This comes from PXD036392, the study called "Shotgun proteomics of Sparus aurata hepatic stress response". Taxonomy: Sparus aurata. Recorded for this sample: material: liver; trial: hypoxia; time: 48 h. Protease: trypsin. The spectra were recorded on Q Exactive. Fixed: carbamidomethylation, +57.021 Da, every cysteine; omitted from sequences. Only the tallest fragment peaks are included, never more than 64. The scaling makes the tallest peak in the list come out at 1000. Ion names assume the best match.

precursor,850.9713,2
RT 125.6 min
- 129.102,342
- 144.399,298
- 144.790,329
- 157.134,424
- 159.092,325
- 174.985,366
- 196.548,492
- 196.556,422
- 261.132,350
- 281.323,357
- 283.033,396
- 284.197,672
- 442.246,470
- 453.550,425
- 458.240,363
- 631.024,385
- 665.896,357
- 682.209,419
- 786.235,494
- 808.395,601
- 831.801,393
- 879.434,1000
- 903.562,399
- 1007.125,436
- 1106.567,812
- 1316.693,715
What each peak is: 808.395 = y_8, 879.434 = y_9 +A, 1106.567 = y_11 +NI, 1316.693 = y_13 +PL, 284.197 = b_3 +IAV, 157.134 = a_2
Best match: IAVTPLNIAGGLTSSMR [fairly high, 90%]
Modifications: none
Molecular formula: C73H129N21O23S
Calculated monoisotopic mass: 1699.9291 Da
Precursor error: -0.6 ppm
Share of listed intensity explained: 35%
Protein's organism: Sparus aurata
Neutral mass: 1699.928 Da
Residues whose order the peaks leave open: I1-V3, P5-L6, N7-I8, G10-R17